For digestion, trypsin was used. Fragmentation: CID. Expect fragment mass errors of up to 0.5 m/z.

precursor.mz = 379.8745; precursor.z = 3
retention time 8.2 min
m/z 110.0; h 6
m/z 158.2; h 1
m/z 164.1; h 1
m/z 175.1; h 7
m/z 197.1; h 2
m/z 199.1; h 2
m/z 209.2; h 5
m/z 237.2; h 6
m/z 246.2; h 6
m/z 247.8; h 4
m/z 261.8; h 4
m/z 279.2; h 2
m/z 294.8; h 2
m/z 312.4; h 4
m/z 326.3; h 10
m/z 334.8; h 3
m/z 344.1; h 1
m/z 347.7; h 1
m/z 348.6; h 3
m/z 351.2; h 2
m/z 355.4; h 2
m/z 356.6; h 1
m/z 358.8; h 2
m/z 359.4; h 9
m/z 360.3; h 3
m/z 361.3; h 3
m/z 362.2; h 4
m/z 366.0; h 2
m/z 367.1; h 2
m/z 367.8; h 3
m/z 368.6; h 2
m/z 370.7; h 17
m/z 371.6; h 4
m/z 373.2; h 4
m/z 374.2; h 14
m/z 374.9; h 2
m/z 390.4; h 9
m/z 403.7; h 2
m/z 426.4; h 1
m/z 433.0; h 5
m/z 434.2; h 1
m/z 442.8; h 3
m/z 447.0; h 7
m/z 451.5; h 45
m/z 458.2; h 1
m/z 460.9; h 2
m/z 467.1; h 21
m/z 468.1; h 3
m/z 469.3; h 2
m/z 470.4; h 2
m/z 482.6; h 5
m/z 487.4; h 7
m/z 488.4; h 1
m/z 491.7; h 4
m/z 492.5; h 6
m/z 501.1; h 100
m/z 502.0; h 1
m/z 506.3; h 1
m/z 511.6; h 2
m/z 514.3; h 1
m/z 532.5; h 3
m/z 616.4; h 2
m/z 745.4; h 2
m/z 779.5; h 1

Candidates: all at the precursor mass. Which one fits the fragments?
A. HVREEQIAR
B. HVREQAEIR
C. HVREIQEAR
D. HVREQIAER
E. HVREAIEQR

Pick A, HVREEQIAR.

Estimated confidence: near certain
Explained peaks:
ion	m/z
y(1)	175.1
a(2)	209.2
b(2)	237.2
y(2)	246.2
b(4)++	261.8
b(5)++	326.3
y(3)	359.4
y(3) M+1	360.3
y(6)++	373.2
precursor-H2O+++	374.2
b(6)++	390.4
b(7)++	447.0
y(7)++	451.5
y(4)	487.4
y(4) M+1	488.4
y(8)++	501.1
y(5)	616.4